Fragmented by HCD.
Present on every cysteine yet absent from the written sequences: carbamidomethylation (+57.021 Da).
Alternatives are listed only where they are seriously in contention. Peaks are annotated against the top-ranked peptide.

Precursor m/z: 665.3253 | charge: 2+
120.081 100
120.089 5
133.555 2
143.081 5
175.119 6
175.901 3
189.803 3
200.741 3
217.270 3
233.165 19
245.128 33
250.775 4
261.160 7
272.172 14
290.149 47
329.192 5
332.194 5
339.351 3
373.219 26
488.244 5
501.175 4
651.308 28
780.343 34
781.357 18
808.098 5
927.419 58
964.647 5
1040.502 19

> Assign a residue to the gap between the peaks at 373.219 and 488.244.
The gap is 115.025, which matches aspartate (D), residue mass 115.027.

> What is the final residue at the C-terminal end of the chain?
R = arginine.

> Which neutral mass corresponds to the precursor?
1328.636 Da = 2 × (m/z − 1.00728).

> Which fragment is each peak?
175.119: y(1)
272.172: y(2)
373.219: y(3)
488.244: y(4)
651.308: y(5)
927.419: y(7)
1040.502: y(8)
143.081: b(2)
290.149: b(3)
233.165: int. FL-CO
261.160: int. FL
332.194: int. AFL
120.081: immonium F

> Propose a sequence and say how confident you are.
AAFLFEYDTPR
Estimated confidence: almost certain, 99%

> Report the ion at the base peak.
You are looking at immonium F at m/z 120.081, which corresponds to the immonium ion of phenylalanine.

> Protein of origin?
P2X purinoceptor 1 (P2RX1, P51575), residues 10 to 20; it is shared, with other genes numbering 1.

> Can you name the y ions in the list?
y1, y2, y3, y4, y5, y7 and y8.

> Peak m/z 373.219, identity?
That peak, m/z 373.219, is y(3): the last 3 residues (TPR), charge 1+.